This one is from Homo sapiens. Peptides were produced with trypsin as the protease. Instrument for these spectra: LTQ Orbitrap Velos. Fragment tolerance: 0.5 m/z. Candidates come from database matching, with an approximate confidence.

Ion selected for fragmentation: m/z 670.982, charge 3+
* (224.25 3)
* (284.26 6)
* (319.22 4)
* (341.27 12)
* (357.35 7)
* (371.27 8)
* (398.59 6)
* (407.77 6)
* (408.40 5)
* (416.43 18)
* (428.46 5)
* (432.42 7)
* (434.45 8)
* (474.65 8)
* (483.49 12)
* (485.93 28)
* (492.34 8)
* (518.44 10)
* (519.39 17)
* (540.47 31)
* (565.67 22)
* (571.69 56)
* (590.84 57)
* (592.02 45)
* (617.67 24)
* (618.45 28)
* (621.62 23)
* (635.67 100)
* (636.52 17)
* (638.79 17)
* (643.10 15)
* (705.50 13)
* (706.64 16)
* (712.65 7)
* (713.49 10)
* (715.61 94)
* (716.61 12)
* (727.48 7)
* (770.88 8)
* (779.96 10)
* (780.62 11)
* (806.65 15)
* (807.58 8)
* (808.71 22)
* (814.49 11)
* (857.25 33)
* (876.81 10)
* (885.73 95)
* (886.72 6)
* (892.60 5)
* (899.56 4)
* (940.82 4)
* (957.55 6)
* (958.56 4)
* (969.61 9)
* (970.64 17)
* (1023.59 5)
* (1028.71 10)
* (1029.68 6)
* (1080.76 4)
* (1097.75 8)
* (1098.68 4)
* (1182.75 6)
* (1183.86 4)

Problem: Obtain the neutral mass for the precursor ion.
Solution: 2009.924 Da, where the mass equals 3 times (m/z − 1.00728).

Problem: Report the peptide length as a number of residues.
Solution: 19 residues in total.

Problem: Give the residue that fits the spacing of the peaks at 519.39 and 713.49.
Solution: The spacing comes out at 194.10. That corresponds to histidine (H) with carbamidomethylation, residue mass 194.08.

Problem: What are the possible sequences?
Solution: QIGPGESC[+57.0215]PDGVTH[+57.0215]SISGR
Assignment confidence: 90%
Other contenders: n/a

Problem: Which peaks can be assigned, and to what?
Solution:
m/z 224.25: b2-H2O+
m/z 319.22: y3+
m/z 357.35: y6++
m/z 407.77: y7++
m/z 432.42: y4+
m/z 485.93: y9++
m/z 519.39: y5+
m/z 571.69: y16+++
m/z 590.84: y17+++
m/z 713.49: y6+
m/z 715.61: y13++
m/z 770.88: y14-H2O++
m/z 779.96: y14++
m/z 808.71: y15++
m/z 814.49: y7+
m/z 857.25: y16++
m/z 885.73: y17++
m/z 970.64: y9+
m/z 1182.75: y11+
m/z 1183.86: y11+ isotope

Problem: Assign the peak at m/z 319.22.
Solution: The identity of the m/z 319.22 peak is y3+: the last 3 residues (SGR), charge 1+.

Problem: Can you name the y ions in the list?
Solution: y3, y4, y5, y6, y7, y9, y11, y13, y14, y15, y16 and y17.